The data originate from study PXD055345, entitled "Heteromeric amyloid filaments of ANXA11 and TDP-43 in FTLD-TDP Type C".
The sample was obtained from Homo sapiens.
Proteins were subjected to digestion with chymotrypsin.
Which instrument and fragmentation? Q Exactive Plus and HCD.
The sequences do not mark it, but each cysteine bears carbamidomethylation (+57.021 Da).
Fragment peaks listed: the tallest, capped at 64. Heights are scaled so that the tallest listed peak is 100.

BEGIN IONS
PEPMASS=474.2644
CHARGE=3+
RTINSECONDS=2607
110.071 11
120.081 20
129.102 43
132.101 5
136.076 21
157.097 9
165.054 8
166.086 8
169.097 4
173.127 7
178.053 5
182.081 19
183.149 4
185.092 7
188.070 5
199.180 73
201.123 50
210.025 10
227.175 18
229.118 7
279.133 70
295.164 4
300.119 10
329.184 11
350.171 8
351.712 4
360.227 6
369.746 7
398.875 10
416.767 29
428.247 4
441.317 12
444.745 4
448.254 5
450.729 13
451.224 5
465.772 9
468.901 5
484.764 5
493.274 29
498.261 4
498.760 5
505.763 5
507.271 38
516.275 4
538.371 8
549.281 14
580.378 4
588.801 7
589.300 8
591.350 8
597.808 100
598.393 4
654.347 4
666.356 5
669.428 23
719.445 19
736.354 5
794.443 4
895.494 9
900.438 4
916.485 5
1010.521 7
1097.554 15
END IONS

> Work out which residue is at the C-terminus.
Y (tyrosine).

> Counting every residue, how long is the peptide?
12 amino acid residues.

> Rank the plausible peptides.
- LLPSDTKRSQIY: 0.99

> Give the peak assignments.
136.08 immonium Y; 182.08 y1; 199.18 a2; 227.18 b2; 295.16 y2; 300.12 int. PSD; 398.88 y10^3; 448.25 y7^2; 505.76 y8^2; 549.28 y9^2; 588.80 y10-H2O^2; 589.30 y10-NH3^2; 597.81 y10^2; 654.35 y11^2; 666.36 y5; 794.44 y6; 895.49 y7; 1010.52 y8; 1097.55 y9